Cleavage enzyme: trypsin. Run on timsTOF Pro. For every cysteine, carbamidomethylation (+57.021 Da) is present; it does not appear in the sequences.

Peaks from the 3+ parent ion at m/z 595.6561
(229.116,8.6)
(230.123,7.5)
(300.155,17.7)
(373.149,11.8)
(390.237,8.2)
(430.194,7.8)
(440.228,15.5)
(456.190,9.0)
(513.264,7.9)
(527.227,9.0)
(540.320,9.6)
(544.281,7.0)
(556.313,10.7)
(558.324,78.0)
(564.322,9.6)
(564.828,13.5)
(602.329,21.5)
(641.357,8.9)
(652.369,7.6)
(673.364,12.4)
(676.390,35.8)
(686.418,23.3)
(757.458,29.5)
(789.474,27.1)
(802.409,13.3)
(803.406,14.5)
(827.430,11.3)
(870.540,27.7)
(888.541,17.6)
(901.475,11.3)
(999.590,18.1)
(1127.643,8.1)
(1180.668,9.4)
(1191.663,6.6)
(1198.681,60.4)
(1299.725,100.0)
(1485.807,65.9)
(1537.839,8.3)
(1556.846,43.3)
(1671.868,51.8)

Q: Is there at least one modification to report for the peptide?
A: No.

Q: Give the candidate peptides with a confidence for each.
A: IDAWTAQELAKPATAAK
How sure: secure, 99%

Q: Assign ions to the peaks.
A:
- b2, 229.116
- b3, 300.155
- int DAW, 373.149
- y4, 390.237
- int TAQE, 430.194
- y6-H2O, 540.320
- y6, 558.324
- y11++, 564.322
- y13-H2O++, 641.357
- y7, 686.418
- y8, 757.458
- y16-H2O++, 827.430
- y9, 870.540
- y10, 999.590
- y11, 1127.643
- y12-H2O, 1180.668
- y12, 1198.681
- y13, 1299.725
- y14, 1485.807
- y15, 1556.846
- y16, 1671.868

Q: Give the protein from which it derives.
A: Conserved hypothetical cytosolic protein (CCNA_01109, A0A0H3C8N6), residues 577 to 593.

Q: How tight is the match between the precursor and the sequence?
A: Theory gives m/z 595.6562; the error is then -0.2 ppm.

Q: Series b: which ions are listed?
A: b2 and b3.

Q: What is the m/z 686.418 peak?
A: The ion y7 accounts for m/z 686.418: the last 7 residues (KPATAAK), charge 1+.